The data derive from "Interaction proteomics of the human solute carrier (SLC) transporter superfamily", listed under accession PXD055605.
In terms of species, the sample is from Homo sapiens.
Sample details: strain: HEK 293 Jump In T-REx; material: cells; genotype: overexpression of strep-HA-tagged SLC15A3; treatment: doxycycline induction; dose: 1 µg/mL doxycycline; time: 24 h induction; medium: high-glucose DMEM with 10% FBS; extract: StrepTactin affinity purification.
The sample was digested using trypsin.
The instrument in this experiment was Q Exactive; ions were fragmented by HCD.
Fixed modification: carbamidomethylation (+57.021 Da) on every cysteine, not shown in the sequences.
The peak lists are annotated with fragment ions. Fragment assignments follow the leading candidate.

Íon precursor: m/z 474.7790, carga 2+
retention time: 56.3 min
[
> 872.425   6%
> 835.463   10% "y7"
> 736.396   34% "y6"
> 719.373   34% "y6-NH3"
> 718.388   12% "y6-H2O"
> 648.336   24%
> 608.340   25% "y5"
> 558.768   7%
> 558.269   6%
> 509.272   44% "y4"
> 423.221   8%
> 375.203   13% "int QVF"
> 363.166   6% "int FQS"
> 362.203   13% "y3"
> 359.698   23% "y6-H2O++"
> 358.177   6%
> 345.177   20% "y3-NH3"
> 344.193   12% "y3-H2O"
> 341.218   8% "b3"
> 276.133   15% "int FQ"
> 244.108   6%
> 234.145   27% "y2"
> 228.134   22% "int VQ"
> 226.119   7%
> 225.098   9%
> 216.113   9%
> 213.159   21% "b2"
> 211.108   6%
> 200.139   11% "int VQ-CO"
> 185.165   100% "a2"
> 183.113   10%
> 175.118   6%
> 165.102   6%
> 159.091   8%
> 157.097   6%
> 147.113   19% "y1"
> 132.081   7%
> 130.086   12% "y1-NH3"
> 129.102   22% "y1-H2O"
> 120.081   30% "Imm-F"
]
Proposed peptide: LVQVFQSK
Match confidence: 99%
Modifications: none
Chemical formula: C44H73N11O12
Theoretical neutral mass: 947.5440 Da
Share of listed intensity explained: 80%
Bonds covered: 7 of 7
Species: Homo sapiens
Precursor neutral mass: 947.543 Da